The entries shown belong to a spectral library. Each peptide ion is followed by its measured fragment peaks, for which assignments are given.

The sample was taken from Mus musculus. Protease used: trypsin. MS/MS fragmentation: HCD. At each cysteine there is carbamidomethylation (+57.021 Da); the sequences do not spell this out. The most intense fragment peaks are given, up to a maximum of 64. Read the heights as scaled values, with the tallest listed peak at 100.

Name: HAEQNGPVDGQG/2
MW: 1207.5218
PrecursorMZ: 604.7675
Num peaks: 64
84.045 24 E-H2O immonium
84.081 26
86.097 21
95.061 26
101.071 34 Q immonium
102.055 18 E immonium
110.072 52 H immonium
111.056 28
113.071 18
120.081 17
125.071 37
129.102 69
130.086 18
136.087 19
140.082 18
147.113 45
152.082 24
164.082 23
166.097 17
173.056 37
175.119 69
186.088 62 y(2)-H2O
187.071 54 y(2)-NH3
190.081 22
204.097 23 y(2)
209.103 34 b(2)
210.025 37
217.335 40
231.117 20
244.093 40 y(3)-NH3
249.098 33
258.144 19
283.105 20
301.115 29 int(DGQ)
312.155 20 int(PVD)
319.140 37 b(6)²⁺
345.155 81
359.151 28 b(7)-NH3²⁺
362.185 50
369.172 17
394.690 36
403.201 17
456.253 37
466.208 36 b(4)
481.267 21
482.269 87
499.293 36
516.322 31
526.205 17
556.265 18
564.770 17
573.289 79
580.246 36 b(5)
586.235 31
586.325 33
587.294 52
595.276 41
595.775 42
596.263 29
637.266 100 b(6)
805.381 30
816.364 32 b(8)-NH3
833.390 79 b(8)
948.407 35 b(9)
Confidence in the match: 99%

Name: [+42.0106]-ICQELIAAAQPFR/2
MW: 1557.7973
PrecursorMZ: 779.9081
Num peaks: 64
110.072 22
120.081 67 F immonium
128.107 42 a(1)
129.102 31
130.086 11
133.043 12 C(cam) immonium
136.076 30
143.118 12
147.113 18
155.118 10
157.134 9
159.091 15
169.133 9
171.113 9
173.128 18
175.119 35 y(1)
183.149 9
197.128 9
199.144 13
201.123 14
207.113 30
225.123 9
227.138 10
227.175 20 int(LI)
235.107 12
242.150 12
258.107 15 int(QE)
276.134 14
288.138 18 a(2)
298.121 22 b(2)-H2O
302.796 11
302.841 13
305.181 13
316.132 26 b(2)
353.181 23 int(QEL-H2O)
371.192 17 int(QEL)
376.218 10
402.211 10 y(3)-NH3
419.240 30 y(3)
444.194 15 b(3)
494.144 13
505.259 13
547.302 20 y(4)
555.221 8 b(4)-H2O
573.232 63 b(4)
618.338 25 y(5)
686.315 28 b(5)
689.375 41 y(6)
690.367 12
707.806 13
720.810 10
729.811 11
760.410 100 y(7)
762.397 15
853.410 11 b(7)-NH3
873.496 67 y(8)
966.497 15
975.488 9
986.584 50 y(9)
1103.535 10
1115.625 38 y(10)
1243.680 39 y(11)
1244.662 14
1303.646 9
Confidence in the match: 85%

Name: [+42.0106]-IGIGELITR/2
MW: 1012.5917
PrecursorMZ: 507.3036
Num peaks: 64
72.081 8
81.071 16
84.045 6 E-H2O immonium
84.081 18
86.097 67 L/I immonium
102.092 10
120.081 26
123.117 67
128.107 60 a(1)
129.102 10
136.075 10
139.123 7
143.094 22
143.118 9
145.049 10
147.112 8
157.133 8
162.076 9
166.159 8
167.118 12
175.119 25 y(1)
184.133 15
185.129 35 a(2)
193.137 7
195.113 25 b(2)-H2O
199.180 9
202.107 97
202.129 6
213.123 100 b(2)
216.318 26
240.135 7
245.150 14
246.131 6
268.128 9
276.164 6 y(2)
284.186 23
284.516 8
284.683 46
297.690 8
301.059 9
302.825 11
306.200 7
325.722 16
327.227 6
334.726 12
346.149 7
384.735 16
385.237 22
389.249 7 y(3)
406.753 24
420.989 7
426.274 11
485.284 23
502.332 19 y(4)
526.323 7
528.325 6
567.360 6
631.364 11
632.353 7
685.387 6
688.398 73 y(6)
729.420 6
801.490 21 y(7)
858.501 16 y(8)
Confidence in the match: 85%